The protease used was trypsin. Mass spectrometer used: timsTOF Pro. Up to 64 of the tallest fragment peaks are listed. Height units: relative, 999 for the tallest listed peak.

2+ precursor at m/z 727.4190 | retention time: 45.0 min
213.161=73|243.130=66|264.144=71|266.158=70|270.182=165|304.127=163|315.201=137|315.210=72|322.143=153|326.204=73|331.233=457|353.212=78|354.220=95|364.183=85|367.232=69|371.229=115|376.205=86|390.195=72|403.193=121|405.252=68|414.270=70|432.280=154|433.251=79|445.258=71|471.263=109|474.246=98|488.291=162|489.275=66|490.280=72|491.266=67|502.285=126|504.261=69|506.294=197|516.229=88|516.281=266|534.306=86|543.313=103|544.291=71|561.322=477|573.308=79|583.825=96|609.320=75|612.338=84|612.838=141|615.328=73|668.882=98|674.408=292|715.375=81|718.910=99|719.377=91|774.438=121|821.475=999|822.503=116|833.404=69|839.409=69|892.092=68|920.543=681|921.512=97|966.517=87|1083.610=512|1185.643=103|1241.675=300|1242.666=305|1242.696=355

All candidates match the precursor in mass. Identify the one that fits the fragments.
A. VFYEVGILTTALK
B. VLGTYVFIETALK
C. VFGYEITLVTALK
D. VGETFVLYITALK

B, that is, VLGTYVFIETALK.

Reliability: very strong, 99%
Annotated peaks:
- 331.233: y3+
- 432.280: y4+
- 561.322: y5+
- 674.408: y6+
- 821.475: y7+
- 920.543: y8+
- 1083.610: y9+
- 1241.675: y11+
- 213.161: b2+
- 270.182: b3+
- 371.229: b4+
- 414.270: y4-H2O+
- 543.313: y5-H2O+
- 544.291: y5-NH3+
- 583.825: y10-H2O++
- 612.338: y11-H2O++
- 668.882: y12-H2O++
- 353.212: b4-H2O+
- 516.281: b5-H2O+
- 718.910: p-NH3++